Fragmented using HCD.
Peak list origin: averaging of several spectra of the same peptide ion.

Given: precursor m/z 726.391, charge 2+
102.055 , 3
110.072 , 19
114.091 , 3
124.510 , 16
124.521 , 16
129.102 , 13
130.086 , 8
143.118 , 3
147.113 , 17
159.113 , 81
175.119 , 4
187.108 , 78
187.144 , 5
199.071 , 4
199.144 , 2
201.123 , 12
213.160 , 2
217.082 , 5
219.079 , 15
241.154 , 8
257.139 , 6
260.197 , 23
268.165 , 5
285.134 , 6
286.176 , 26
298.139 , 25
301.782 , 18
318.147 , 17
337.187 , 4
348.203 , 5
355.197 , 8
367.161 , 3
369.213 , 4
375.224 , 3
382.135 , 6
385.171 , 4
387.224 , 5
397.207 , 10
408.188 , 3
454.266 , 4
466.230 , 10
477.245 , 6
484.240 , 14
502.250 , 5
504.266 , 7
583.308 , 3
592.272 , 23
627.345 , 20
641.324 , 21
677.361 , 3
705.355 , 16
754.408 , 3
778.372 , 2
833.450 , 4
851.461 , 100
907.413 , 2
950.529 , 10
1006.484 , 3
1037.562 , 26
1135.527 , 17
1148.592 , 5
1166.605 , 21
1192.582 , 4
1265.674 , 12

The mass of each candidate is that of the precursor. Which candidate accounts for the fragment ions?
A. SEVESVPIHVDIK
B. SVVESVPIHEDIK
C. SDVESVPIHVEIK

Answer: B (SVVESVPIHEDIK). Tally of matched b and y ions: 5 for A, 15 for B and 3 for C.

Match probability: 99%
What each peak is: 147.113 -> y1; 260.197 -> y2; 375.224 -> y3; 504.266 -> y4; 641.324 -> y5; 754.408 -> y6; 851.461 -> y7; 950.529 -> y8; 1037.562 -> y9; 1166.605 -> y10; 1265.674 -> y11; 187.108 -> b2; 286.176 -> b3; 502.250 -> b5; 1192.582 -> b11; 129.102 -> y1-H2O; 130.086 -> y1-NH3; 833.450 -> y7-H2O; 1148.592 -> y10-H2O; 268.165 -> b3-H2O; 397.207 -> b4-H2O; 484.240 -> b5-H2O; 583.308 -> b6-H2O; 159.113 -> a2; 199.071 -> int. ES-H2O; 199.144 -> int. VV; 217.082 -> int. ES; 348.203 -> int. PIH; 382.135 -> int. HED; 477.245 -> int. PIHE; 592.272 -> int. PIHED; 705.355 -> int. PIHEDI; 102.055 -> imm E; 110.072 -> imm H